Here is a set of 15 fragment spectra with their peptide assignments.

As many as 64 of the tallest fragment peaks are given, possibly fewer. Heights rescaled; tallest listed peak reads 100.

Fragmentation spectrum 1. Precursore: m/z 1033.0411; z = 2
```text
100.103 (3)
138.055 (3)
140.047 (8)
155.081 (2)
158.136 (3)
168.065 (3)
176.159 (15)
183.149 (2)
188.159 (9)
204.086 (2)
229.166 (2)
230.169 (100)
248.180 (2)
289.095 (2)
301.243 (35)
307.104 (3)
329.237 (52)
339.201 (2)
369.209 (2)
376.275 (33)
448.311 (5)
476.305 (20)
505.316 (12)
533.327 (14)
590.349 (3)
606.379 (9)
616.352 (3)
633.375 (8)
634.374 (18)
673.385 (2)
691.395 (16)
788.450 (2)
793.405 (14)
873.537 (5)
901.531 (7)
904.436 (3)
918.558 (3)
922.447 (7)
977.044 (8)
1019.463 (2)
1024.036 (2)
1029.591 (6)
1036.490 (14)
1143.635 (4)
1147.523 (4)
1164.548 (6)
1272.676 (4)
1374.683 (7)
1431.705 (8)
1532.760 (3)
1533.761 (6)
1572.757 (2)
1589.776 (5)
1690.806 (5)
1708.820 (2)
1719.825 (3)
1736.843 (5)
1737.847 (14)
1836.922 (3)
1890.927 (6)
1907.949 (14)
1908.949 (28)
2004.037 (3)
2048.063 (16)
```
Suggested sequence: [TMT6plex]-VFGTGPLQNEC[Carbamidomethyl]QEK[TMT6plex] [99%]
Theoretical neutral mass: 2064.0716 Da
Protein's organism: Nematostella vectensis
Measured neutral mass: 2064.068 Da
Peak annotations:
- 155.081: int. GP
- 230.169: tag ion
- 289.095: int. C[Carbamidomethyl]Q
- 301.243: a1
- 329.237: b1
- 339.201: int. PLQ
- 376.275: y1
- 448.311: a2
- 476.305: b2
- 505.316: y2
- 533.327: b3
- 606.379: a4
- 616.352: y3-NH3
- 633.375: y3
- 634.374: b4
- 673.385: b5-H2O
- 691.395: b5
- 788.450: b6
- 793.405: y4
- 873.537: a7
- 901.531: b7
- 904.436: y5-H2O
- 922.447: y5
- 1019.463: y6-NH3
- 1024.036: prec-H2O++
- 1029.591: b8
- 1036.490: y6
- 1143.635: b9
- 1147.523: y7-NH3
- 1164.548: y7
- 1272.676: b10
- 1374.683: y9
- 1431.705: y10
- 1532.760: y11
- 1572.757: y12-NH3
- 1589.776: y12
- 1719.825: y13-NH3
- 1736.843: y13

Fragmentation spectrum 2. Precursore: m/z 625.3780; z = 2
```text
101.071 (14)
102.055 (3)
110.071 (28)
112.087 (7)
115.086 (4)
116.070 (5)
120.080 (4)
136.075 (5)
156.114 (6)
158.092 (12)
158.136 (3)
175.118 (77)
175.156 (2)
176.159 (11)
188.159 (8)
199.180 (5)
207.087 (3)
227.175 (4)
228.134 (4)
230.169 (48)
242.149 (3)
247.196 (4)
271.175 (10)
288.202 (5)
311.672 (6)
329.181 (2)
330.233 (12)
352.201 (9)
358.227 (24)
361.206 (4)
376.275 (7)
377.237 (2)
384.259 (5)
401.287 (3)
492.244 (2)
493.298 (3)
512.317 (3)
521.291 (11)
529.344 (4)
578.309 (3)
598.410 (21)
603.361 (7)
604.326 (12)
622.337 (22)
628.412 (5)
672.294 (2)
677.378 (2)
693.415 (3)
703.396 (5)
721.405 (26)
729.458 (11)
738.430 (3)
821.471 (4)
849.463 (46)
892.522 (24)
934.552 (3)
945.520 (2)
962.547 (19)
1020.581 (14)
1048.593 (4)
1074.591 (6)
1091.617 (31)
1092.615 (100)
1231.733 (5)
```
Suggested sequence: [TMT6plex]-QYTVQLLR [99%]
Theoretical neutral mass: 1248.7393 Da
Protein's organism: Nematostella vectensis
Measured neutral mass: 1248.741 Da
Peak annotations:
- 101.071: imm(Q)
- 112.087: imm(R-NH3)
- 136.075: imm(Y)
- 158.092: y1-NH3
- 175.118: y1
- 199.180: int. LL-CO
- 227.175: int. LL
- 228.134: int. VQ
- 230.169: tag ion
- 242.149: int. QL
- 271.175: y2-NH3
- 288.202: y2
- 329.181: int. TVQ
- 330.233: a1
- 358.227: b1
- 384.259: y3-NH3
- 401.287: y3
- 492.244: int. YTVQ
- 493.298: a2
- 512.317: y4-NH3
- 521.291: b2
- 529.344: y4
- 604.326: b3-H2O
- 622.337: b3
- 628.412: y5
- 693.415: a4
- 703.396: b4-H2O
- 721.405: b4
- 729.458: y6
- 821.471: a5
- 849.463: b5
- 892.522: y7
- 934.552: a6
- 945.520: b6-NH3
- 962.547: b6

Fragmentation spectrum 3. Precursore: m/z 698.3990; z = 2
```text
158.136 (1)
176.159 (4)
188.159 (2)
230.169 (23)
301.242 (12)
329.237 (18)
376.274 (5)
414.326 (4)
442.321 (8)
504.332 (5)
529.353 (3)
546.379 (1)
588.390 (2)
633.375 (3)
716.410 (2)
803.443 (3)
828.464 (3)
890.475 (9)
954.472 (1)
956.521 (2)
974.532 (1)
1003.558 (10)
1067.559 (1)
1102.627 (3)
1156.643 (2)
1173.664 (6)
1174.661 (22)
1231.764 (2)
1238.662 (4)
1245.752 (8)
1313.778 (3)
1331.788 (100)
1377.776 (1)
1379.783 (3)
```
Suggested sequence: [TMT6plex]-VISSM[Oxidation]EQK[TMT6plex] [99%]
Theoretical neutral mass: 1394.7845 Da
Protein's organism: Nematostella vectensis
Measured neutral mass: 1394.783 Da
Peak annotations:
- 230.169: tag ion
- 301.242: a1
- 329.237: b1
- 376.274: y1
- 414.326: a2
- 442.321: b2
- 504.332: y2
- 529.353: b3
- 633.375: y3
- 716.410: y4-CH4SO
- 803.443: y5-CH4SO
- 828.464: b6-CH4SO
- 890.475: y6-CH4SO
- 954.472: y6
- 956.521: b7-CH4SO
- 1003.558: y7-CH4SO
- 1067.559: y7

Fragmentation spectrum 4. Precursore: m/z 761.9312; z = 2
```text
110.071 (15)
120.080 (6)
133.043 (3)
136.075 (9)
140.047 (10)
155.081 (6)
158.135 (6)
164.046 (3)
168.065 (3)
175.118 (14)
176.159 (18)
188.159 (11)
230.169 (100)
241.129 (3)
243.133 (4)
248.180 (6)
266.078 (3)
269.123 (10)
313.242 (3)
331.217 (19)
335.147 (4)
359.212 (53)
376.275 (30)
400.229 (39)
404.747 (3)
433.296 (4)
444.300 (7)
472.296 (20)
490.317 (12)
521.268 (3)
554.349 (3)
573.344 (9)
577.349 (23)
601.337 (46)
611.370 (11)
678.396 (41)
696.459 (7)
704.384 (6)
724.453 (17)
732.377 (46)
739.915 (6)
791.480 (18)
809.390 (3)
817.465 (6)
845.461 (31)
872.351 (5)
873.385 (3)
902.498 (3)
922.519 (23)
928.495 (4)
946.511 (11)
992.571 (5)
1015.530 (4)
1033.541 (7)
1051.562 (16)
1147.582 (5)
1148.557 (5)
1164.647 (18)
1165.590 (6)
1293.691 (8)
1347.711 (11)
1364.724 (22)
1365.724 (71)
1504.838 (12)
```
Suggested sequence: [TMT6plex]-ELEMITSNK[TMT6plex] [99%]
Theoretical neutral mass: 1521.8478 Da
Protein's organism: Nematostella vectensis
Measured neutral mass: 1521.848 Da
Peak annotations:
- 230.169: tag ion
- 243.133: int. LE
- 331.217: a1
- 359.212: b1
- 376.275: y1
- 444.300: a2
- 472.296: b2
- 490.317: y2
- 573.344: a3
- 577.349: y3
- 601.337: b3
- 678.396: y4
- 704.384: a4
- 732.377: b4
- 791.480: y5
- 817.465: a5
- 845.461: b5
- 922.519: y6
- 928.495: b6-H2O
- 946.511: b6
- 1015.530: b7-H2O
- 1033.541: b7
- 1051.562: y7
- 1147.582: b8
- 1164.647: y8

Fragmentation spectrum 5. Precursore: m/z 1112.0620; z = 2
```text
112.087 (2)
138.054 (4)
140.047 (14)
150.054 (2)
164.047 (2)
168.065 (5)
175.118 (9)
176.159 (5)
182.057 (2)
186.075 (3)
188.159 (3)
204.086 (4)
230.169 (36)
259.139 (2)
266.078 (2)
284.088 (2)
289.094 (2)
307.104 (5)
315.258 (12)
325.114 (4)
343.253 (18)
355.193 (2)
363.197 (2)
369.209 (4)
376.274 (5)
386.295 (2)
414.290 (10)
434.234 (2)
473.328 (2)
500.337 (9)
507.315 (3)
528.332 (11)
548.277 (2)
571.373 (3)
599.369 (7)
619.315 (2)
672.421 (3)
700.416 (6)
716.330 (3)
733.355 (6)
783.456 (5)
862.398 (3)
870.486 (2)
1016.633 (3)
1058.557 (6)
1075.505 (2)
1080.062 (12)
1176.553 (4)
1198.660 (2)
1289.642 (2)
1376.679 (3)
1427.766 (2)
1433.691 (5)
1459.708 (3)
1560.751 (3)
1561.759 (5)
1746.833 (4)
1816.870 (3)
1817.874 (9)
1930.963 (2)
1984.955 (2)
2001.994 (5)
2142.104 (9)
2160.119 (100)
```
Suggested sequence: [TMT6plex]-IANATM[Oxidation]SITNVENANASTR [99%]
Theoretical neutral mass: 2222.1164 Da
Protein's organism: Nematostella vectensis
Measured neutral mass: 2222.109 Da
Peak annotations:
- 112.087: imm(R-NH3)
- 175.118: y1
- 230.169: tag ion
- 259.139: y2-NH3
- 315.258: a1
- 343.253: b1
- 363.197: y3
- 386.295: a2
- 414.290: b2
- 434.234: y4
- 500.337: a3
- 528.332: b3
- 548.277: y5
- 571.373: a4
- 599.369: b4
- 619.315: y6
- 672.421: a5
- 700.416: b5
- 716.330: y7-NH3
- 733.355: y7
- 783.456: b6-CH4SO
- 862.398: y8
- 870.486: b7-CH4SO
- 1075.505: y10
- 1080.062: prec-CH4SO++
- 1176.553: y11
- 1198.660: b10-CH4SO
- 1289.642: y12
- 1376.679: y13
- 1459.708: y14-CH4SO
- 1560.751: y15-CH4SO
- 1816.870: y18-CH4SO

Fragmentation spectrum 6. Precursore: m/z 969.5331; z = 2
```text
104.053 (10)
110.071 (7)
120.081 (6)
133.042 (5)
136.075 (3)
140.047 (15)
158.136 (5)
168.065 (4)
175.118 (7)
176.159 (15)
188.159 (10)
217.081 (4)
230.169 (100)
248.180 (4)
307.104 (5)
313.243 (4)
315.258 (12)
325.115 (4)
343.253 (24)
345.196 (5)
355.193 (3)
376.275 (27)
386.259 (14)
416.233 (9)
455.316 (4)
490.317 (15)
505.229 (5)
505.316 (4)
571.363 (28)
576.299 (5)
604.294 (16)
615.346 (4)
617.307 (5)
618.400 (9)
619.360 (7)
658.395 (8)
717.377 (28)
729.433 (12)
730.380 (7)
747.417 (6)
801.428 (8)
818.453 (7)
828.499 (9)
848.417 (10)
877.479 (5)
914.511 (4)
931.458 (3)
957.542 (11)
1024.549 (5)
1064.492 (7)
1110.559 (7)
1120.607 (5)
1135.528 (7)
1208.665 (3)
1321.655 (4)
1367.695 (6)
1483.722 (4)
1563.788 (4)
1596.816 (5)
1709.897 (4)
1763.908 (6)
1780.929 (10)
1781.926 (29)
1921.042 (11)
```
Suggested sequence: [TMT6plex]-LLDSAVEYAQENK[TMT6plex] [99%]
Theoretical neutral mass: 1937.0512 Da
Protein's organism: Nematostella vectensis
Measured neutral mass: 1937.052 Da
Peak annotations:
- 136.075: imm(Y)
- 230.169: tag ion
- 315.258: a1
- 343.253: b1
- 376.275: y1
- 490.317: y2
- 571.363: b3
- 619.360: y3
- 658.395: b4
- 729.433: b5
- 747.417: y4
- 801.428: y5-NH3
- 818.453: y5
- 828.499: b6
- 957.542: b7
- 1110.559: y7
- 1120.607: b8
- 1367.695: y10

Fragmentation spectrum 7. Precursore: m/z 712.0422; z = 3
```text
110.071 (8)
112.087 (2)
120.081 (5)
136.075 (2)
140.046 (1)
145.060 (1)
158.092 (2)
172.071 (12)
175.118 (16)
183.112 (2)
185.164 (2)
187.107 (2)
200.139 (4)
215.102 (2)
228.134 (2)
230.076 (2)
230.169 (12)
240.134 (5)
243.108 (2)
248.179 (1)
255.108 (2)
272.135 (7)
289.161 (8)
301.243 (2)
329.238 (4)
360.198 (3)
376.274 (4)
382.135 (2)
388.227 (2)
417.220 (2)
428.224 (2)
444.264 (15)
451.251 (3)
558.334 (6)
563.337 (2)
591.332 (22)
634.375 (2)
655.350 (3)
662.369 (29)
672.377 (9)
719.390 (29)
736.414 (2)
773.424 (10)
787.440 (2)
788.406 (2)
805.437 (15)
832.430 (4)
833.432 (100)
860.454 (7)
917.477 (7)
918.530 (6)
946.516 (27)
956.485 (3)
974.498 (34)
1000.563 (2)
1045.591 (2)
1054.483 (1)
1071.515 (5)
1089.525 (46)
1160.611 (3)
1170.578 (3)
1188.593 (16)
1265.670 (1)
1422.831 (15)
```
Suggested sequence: [TMT6plex]-VDFAGNIVDGGSTNLGVNR [99%]
Theoretical neutral mass: 2133.1017 Da
Measured neutral mass: 2133.105 Da
Peak annotations:
- 112.087: imm(R-NH3)
- 120.081: imm(F)
- 145.060: int. GS
- 158.092: y1-NH3
- 172.071: int. GN
- 175.118: y1
- 187.107: int. VD-CO
- 200.139: int. NI-CO
- 215.102: int. VD
- 228.134: int. NI
- 230.076: int. DGG
- 230.169: tag ion
- 243.108: int. AGN
- 272.135: y2-NH3
- 289.161: y2
- 301.243: a1
- 329.238: b1
- 388.227: y3
- 428.224: y4-NH3
- 444.264: b2
- 558.334: y5
- 563.337: a3
- 591.332: b3
- 634.375: a4
- 655.350: y6-NH3
- 662.369: b4
- 672.377: y6
- 719.390: b5
- 773.424: y7
- 805.437: a6
- 833.432: b6
- 860.454: y8
- 917.477: y9
- 946.516: b7
- 956.485: y10-H2O
- 974.498: y10
- 1045.591: b8
- 1071.515: y11-H2O
- 1089.525: y11
- 1160.611: b9
- 1170.578: y12-H2O
- 1188.593: y12

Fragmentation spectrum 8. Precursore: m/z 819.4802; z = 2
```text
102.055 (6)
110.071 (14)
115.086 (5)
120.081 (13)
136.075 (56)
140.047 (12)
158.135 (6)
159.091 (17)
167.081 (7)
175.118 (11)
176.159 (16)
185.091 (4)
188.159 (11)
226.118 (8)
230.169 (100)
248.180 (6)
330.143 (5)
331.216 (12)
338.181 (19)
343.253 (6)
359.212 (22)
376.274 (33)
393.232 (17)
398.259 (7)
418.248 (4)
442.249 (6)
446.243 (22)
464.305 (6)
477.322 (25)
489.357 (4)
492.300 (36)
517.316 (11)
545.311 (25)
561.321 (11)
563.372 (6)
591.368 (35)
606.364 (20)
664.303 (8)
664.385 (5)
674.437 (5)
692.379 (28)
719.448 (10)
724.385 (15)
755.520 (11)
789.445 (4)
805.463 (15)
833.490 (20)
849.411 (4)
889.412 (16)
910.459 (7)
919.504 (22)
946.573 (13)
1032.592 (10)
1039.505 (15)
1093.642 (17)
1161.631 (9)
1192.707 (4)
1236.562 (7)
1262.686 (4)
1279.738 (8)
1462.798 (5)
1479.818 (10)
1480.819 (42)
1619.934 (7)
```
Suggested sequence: [TMT6plex]-ESVFLNIETK[TMT6plex] [99%]
Theoretical neutral mass: 1636.9442 Da
Protein's organism: Nematostella vectensis
Measured neutral mass: 1636.946 Da
Peak annotations:
- 102.055: imm(E)
- 120.081: imm(F)
- 230.169: tag ion
- 331.216: a1
- 359.212: b1
- 376.274: y1
- 418.248: a2
- 446.243: b2
- 477.322: y2
- 517.316: a3
- 545.311: b3
- 606.364: y3
- 664.385: a4
- 692.379: b4
- 719.448: y4
- 805.463: b5
- 833.490: y5
- 919.504: b6
- 946.573: y6
- 1032.592: b7
- 1093.642: y7
- 1161.631: b8
- 1192.707: y8
- 1262.686: b9
- 1279.738: y9

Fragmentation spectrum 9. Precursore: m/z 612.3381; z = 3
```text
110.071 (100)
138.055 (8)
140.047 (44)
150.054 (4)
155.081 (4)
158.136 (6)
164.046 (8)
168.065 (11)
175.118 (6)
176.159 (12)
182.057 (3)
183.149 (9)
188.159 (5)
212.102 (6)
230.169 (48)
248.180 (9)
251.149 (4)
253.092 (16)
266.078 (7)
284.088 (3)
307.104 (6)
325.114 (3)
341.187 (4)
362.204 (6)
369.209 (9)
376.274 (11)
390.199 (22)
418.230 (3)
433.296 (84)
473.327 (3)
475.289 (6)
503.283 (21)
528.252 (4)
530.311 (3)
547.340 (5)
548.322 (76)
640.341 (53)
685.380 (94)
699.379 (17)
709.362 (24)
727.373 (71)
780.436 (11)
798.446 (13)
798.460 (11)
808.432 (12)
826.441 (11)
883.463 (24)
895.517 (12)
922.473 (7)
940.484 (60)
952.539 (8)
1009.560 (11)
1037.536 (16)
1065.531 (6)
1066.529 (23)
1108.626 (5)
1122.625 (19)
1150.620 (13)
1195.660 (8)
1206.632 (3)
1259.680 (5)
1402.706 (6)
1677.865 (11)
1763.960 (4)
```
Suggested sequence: [TMT6plex]-C[Carbamidomethyl]LHSVGGPLHDGK[TMT6plex] [99%]
Theoretical neutral mass: 1833.9925 Da
Protein's organism: Nematostella vectensis
Measured neutral mass: 1833.992 Da
Peak annotations:
- 110.071: imm(H)
- 155.081: int. GP
- 212.102: int. GGP
- 230.169: tag ion
- 251.149: int. LH
- 253.092: int. HD
- 362.204: a1
- 376.274: y1
- 390.199: b1
- 433.296: y2
- 475.289: a2
- 503.283: b2
- 530.311: y3-H2O
- 548.322: y3
- 640.341: b3
- 685.380: y4
- 699.379: a4
- 709.362: b4-H2O
- 727.373: b4
- 798.446: a5
- 798.460: y5
- 808.432: b5-H2O
- 826.441: b5
- 883.463: b6
- 895.517: y6
- 922.473: b7-H2O
- 940.484: b7
- 952.539: y7
- 1009.560: y8
- 1037.536: b8
- 1108.626: y9
- 1122.625: a9
- 1150.620: b9
- 1195.660: y10
- 1402.706: b11

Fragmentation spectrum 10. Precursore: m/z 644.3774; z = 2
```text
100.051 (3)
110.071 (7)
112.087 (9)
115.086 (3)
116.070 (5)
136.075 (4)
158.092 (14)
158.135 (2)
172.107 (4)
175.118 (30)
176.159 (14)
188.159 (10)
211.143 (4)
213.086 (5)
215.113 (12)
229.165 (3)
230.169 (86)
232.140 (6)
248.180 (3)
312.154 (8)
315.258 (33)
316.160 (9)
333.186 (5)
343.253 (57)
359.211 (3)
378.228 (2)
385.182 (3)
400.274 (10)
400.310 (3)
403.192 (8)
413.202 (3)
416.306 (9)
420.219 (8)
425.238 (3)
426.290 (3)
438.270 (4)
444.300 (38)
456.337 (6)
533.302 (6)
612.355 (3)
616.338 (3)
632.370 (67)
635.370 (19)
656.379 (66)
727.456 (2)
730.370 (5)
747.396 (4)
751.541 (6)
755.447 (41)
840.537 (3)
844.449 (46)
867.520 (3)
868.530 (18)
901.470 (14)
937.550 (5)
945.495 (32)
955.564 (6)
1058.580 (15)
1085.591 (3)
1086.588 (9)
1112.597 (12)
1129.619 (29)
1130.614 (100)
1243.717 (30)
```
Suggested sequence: [TMT6plex]-LTPDVISTGR [99%]
Theoretical neutral mass: 1286.7397 Da
Protein's organism: Nematostella vectensis
Measured neutral mass: 1286.740 Da
Peak annotations:
- 112.087: imm(R-NH3)
- 158.092: y1-NH3
- 175.118: y1
- 213.086: int. PD
- 215.113: y2-NH3
- 230.169: tag ion
- 232.140: y2
- 312.154: int. PDV
- 315.258: a1
- 316.160: y3-NH3
- 333.186: y3
- 343.253: b1
- 403.192: y4-NH3
- 413.202: int. TPDV
- 416.306: a2
- 420.219: y4
- 425.238: int. PDVI
- 426.290: b2-H2O
- 444.300: b2
- 533.302: y5
- 632.370: y6
- 635.370: prec-H2O++
- 656.379: b4
- 727.456: a5
- 730.370: y7-NH3
- 747.396: y7
- 755.447: b5
- 840.537: a6
- 844.449: y8
- 868.530: b6
- 937.550: b7-H2O
- 945.495: y9
- 955.564: b7

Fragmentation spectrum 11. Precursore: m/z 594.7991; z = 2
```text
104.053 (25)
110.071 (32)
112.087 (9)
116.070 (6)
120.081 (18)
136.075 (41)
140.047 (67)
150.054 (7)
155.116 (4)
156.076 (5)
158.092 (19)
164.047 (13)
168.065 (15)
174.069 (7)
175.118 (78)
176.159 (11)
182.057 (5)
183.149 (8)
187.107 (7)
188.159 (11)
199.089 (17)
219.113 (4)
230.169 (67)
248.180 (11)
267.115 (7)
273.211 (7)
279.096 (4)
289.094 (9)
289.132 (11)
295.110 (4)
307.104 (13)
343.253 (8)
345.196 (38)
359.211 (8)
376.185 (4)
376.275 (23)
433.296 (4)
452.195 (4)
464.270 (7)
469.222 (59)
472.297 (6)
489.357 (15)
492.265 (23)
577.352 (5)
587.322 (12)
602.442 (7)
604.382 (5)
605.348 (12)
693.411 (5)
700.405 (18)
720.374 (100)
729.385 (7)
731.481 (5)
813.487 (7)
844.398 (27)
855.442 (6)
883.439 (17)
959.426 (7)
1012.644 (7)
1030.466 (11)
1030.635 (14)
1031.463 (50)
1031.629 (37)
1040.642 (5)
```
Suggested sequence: [TMT6plex]-DFIDYMR [99%]
Theoretical neutral mass: 1187.5848 Da
Protein's organism: Nematostella vectensis
Measured neutral mass: 1187.584 Da
Peak annotations:
- 104.053: imm(M)
- 112.087: imm(R-NH3)
- 120.081: imm(F)
- 136.075: imm(Y)
- 158.092: y1-NH3
- 175.118: y1
- 230.169: tag ion
- 267.115: int. YM-CO
- 279.096: int. DY
- 289.132: y2-NH3
- 295.110: int. YM
- 345.196: b1
- 376.185: int. FID
- 452.195: y3-NH3
- 464.270: a2
- 469.222: y3
- 492.265: b2
- 577.352: a3
- 605.348: b3
- 720.374: b4
- 844.398: y6
- 855.442: a5
- 883.439: b5

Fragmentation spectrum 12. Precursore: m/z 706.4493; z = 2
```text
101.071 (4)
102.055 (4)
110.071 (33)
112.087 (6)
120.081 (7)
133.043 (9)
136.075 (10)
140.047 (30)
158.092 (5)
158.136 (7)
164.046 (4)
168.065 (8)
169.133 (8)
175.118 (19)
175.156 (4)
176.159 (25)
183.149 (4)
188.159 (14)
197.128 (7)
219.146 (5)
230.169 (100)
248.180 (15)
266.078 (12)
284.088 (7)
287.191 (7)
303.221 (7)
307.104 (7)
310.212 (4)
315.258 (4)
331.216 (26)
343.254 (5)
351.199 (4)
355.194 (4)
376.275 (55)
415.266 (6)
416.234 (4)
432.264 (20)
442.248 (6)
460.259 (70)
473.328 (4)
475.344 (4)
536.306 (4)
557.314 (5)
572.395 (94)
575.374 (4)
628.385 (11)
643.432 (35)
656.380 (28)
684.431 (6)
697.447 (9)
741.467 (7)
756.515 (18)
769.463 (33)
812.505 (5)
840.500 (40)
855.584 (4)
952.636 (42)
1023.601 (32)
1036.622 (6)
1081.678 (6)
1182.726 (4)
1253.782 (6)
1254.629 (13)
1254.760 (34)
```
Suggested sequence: [TMT6plex]-TEPVLAPVK[TMT6plex] [99%]
Theoretical neutral mass: 1410.8852 Da
Protein's organism: Nematostella vectensis
Measured neutral mass: 1410.884 Da
Peak annotations:
- 102.055: imm(E)
- 169.133: int. PV-CO
- 197.128: int. PV
- 230.169: tag ion
- 303.221: a1
- 310.212: int. PVL
- 331.216: b1
- 376.275: y1
- 432.264: a2
- 442.248: b2-H2O
- 460.259: b2
- 475.344: y2
- 557.314: b3
- 572.395: y3
- 628.385: a4
- 643.432: y4
- 656.380: b4
- 697.447: prec-H2O++
- 741.467: a5
- 756.515: y5
- 769.463: b5
- 812.505: a6
- 840.500: b6
- 855.584: y6
- 952.636: y7
- 1036.622: b8
- 1081.678: y8

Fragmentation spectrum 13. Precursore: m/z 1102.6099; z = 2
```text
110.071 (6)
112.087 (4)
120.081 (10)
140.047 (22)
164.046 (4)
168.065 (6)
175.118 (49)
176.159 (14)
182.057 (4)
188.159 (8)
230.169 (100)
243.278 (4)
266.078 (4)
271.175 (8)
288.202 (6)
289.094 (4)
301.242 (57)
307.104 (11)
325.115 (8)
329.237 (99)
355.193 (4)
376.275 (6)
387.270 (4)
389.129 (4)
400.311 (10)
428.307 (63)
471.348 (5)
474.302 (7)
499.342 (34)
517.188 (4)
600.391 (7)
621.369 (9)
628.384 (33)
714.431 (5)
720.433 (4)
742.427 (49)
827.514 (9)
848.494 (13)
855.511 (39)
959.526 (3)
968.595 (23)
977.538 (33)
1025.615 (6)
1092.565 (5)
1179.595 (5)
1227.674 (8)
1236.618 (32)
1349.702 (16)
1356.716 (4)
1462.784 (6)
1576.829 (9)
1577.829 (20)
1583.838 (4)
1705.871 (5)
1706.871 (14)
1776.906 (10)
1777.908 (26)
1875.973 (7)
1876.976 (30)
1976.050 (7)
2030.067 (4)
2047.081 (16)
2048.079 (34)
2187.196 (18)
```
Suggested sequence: [TMT6plex]-VVAENLIGSDEQVFSVIR [99%]
Theoretical neutral mass: 2203.2051 Da
Protein's organism: Nematostella vectensis
Measured neutral mass: 2203.205 Da
Peak annotations:
- 112.087: imm(R-NH3)
- 120.081: imm(F)
- 175.118: y1
- 230.169: tag ion
- 271.175: y2-NH3
- 288.202: y2
- 301.242: a1
- 329.237: b1
- 387.270: y3
- 389.129: int. GSDE
- 400.311: a2
- 428.307: b2
- 471.348: a3
- 474.302: y4
- 499.342: b3
- 600.391: a4
- 621.369: y5
- 628.384: b4
- 714.431: a5
- 720.433: y6
- 742.427: b5
- 827.514: a6
- 848.494: y7
- 855.511: b6
- 959.526: y8-H2O
- 968.595: b7
- 977.538: y8
- 1025.615: b8
- 1092.565: y9
- 1179.595: y10
- 1227.674: b10
- 1236.618: y11
- 1349.702: y12
- 1356.716: b11
- 1462.784: y13
- 1576.829: y14
- 1583.838: b13
- 1705.871: y15
- 1776.906: y16
- 1875.973: y17

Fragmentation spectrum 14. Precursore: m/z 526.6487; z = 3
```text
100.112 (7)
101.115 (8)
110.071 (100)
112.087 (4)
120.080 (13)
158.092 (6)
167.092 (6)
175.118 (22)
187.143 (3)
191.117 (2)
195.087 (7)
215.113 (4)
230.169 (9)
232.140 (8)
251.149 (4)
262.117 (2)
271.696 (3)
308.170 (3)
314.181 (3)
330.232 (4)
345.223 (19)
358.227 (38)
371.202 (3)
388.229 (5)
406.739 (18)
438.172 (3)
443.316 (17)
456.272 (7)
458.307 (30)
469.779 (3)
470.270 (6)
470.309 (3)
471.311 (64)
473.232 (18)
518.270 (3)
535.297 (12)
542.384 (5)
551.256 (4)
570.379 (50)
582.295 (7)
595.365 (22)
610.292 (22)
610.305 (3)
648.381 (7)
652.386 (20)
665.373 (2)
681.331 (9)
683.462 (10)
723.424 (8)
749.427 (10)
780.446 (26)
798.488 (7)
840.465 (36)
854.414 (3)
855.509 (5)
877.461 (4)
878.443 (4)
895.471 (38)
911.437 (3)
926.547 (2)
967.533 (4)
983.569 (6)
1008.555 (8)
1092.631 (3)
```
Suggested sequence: [TMT6plex]-QIVIDGAGHLLGR [99%]
Theoretical neutral mass: 1576.9252 Da
Protein's organism: Nematostella vectensis
Measured neutral mass: 1576.924 Da
Peak annotations:
- 110.071: imm(H)
- 112.087: imm(R-NH3)
- 158.092: y1-NH3
- 167.092: int. GH-CO
- 175.118: y1
- 195.087: int. GH
- 215.113: y2-NH3
- 230.169: tag ion
- 232.140: y2
- 251.149: int. HL
- 308.170: int. GHL
- 330.232: a1
- 345.223: y3
- 358.227: b1
- 443.316: a2
- 458.307: y4
- 471.311: b2
- 542.384: a3
- 570.379: b3
- 595.365: y5
- 652.386: y6
- 683.462: b4
- 723.424: y7
- 780.446: y8
- 798.488: b5
- 855.509: b6
- 877.461: y9-H2O
- 878.443: y9-NH3
- 895.471: y9
- 926.547: b7
- 983.569: b8
- 1008.555: y10

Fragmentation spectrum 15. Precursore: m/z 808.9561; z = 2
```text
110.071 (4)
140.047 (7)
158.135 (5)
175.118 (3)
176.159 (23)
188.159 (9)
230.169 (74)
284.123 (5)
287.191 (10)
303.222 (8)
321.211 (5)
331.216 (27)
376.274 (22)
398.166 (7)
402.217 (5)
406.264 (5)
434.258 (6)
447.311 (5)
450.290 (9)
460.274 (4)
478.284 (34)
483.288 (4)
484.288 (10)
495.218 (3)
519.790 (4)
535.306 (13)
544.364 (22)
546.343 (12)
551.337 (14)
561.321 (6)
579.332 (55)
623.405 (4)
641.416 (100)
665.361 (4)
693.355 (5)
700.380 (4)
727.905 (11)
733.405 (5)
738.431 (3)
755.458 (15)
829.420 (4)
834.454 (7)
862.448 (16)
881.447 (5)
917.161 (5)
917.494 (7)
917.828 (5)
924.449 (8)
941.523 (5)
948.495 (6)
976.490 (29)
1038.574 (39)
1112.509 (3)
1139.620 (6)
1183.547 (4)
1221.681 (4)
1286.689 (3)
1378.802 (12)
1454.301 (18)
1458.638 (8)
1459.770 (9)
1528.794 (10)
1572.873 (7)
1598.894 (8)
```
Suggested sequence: [TMT6plex]-TFTPGENPPAK[TMT6plex] [99%]
Theoretical neutral mass: 1615.8976 Da
Protein's organism: Nematostella vectensis
Measured neutral mass: 1615.898 Da
Peak annotations:
- 230.169: tag ion
- 284.123: int. PGE
- 303.222: a1
- 331.216: b1
- 376.274: y1
- 398.166: int. PGEN
- 447.311: y2
- 450.290: a2
- 460.274: b2-H2O
- 478.284: b2
- 495.218: int. PGENP
- 519.790: y8++
- 544.364: y3
- 551.337: a3
- 561.321: b3-H2O
- 579.332: b3
- 623.405: y4-H2O
- 641.416: y4
- 733.405: b5
- 738.431: y5-NH3
- 755.458: y5
- 834.454: a6
- 862.448: b6
- 941.523: y7
- 948.495: a7
- 976.490: b7
- 1038.574: y8
- 1139.620: y9
- 1286.689: y10

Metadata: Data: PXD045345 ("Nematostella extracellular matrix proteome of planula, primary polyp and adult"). The biological material was derived from Nematostella vectensis. Proteins were subjected to digestion with trypsin. Note that the instrument was Q Exactive.